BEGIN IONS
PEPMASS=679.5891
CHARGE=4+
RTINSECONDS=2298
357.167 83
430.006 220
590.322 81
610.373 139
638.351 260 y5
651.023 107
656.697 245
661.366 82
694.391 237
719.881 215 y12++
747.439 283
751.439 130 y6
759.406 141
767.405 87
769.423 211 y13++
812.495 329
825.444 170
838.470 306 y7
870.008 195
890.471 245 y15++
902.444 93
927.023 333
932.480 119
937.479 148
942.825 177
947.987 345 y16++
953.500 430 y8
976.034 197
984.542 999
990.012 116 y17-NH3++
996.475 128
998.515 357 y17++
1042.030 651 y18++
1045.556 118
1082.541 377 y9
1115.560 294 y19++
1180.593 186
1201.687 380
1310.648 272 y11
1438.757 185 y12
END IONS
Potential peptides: {"ENLEFSTDELVKEVEN[+0.9840]SISEFKK": "99%"}
Elemental formula: C119H187N27O45 | Calculated monoisotopic mass: 2714.3174 Da | Mass error: +3.6 ppm | Share of listed intensity explained: 45% | Cleavages seen: 13 of 22 | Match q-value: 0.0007 | Measured neutral mass: 2714.327 Da | Residues whose order the peaks leave open: E1-E4, E9-L10, E13-V14, S19-K23

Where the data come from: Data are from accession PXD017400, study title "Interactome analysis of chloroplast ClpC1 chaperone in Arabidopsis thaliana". Source species: Arabidopsis thaliana. Conditions of this sample: material: rosette leaf, StrepTactin affinity eluate. The digesting enzyme was trypsin. Acquired on Q Exactive.